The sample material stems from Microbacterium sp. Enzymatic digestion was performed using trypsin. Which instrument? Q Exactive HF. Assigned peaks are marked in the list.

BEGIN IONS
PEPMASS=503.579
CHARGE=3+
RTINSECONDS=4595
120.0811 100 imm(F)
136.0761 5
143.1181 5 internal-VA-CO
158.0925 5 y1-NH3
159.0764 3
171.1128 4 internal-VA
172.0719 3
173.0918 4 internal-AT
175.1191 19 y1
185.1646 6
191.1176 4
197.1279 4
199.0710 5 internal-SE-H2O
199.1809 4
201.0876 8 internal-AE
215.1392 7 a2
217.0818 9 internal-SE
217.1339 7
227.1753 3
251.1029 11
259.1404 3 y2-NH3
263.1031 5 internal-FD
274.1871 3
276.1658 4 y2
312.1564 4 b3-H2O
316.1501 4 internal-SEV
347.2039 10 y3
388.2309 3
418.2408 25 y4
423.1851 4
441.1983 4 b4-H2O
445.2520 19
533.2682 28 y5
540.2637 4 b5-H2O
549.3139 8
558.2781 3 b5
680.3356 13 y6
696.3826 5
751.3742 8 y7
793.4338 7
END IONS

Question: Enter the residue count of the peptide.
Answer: Peptide length = 14 residues.

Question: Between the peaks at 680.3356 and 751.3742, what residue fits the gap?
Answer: For a gap of 71.0386, the match is alanine (A), with residue mass 71.0371.

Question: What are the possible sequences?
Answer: ELSEVAEAFDAATR (probable, 95%)

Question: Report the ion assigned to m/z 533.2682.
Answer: The m/z 533.2682 peak is y5, meaning the last 5 residues (DAATR), charge 1+.

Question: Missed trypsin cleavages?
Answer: There are none.

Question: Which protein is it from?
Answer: biotin carboxylase (F6W70_11620, A0AAD3X0K8, Microbacterium maritypicum), residues 181 to 194 (shared; other genes: 3).

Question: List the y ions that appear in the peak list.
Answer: y1, y2, y3, y4, y5, y6 and y7.